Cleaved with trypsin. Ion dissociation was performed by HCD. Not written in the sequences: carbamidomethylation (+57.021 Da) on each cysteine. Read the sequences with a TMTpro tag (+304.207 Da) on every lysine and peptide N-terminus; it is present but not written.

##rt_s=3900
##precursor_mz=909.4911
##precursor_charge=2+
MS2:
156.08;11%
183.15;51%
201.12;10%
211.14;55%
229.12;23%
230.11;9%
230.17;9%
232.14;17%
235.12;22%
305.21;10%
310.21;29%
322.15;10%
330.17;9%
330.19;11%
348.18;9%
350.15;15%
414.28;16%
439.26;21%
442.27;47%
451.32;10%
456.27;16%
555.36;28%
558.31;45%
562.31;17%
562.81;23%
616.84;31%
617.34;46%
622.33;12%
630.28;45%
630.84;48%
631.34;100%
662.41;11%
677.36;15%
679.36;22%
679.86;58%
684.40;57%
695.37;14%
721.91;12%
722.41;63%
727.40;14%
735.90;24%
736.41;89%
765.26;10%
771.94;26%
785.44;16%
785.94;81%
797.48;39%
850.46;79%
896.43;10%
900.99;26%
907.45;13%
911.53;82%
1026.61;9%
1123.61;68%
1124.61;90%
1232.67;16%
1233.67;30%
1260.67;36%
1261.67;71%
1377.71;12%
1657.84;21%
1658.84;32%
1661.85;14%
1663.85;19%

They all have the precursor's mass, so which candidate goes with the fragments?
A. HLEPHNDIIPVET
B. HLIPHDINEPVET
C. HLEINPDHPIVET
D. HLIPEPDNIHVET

HLEINPDHPIVET, choice C. Matched b and y ions per candidate: 9 for A, 5 for B, 16 for C and 5 for D.

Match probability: 99%
Peak annotations: 1124.61 [b7+i], 911.53 [b5], 1123.61 [b7], 684.40 [b3], 630.84 [b8^2], 442.27 [b1], 558.31 [y5], 797.48 [b4], 1260.67 [b8], 310.21 [int. PIV], 555.36 [b2], 735.90 [b10^2], 562.81 [b7^2+i], 679.36 [b9^2], 439.26 [int. PIVE], 562.31 [b7^2], 1232.67 [a8], 414.28 [a1], 785.44 [b11^2], 677.36 [y6-18], 350.15 [int. PDH], 695.37 [y6], 907.45 [y8], 305.21 [tag ion], 348.18 [y3], 330.17 [y3-18]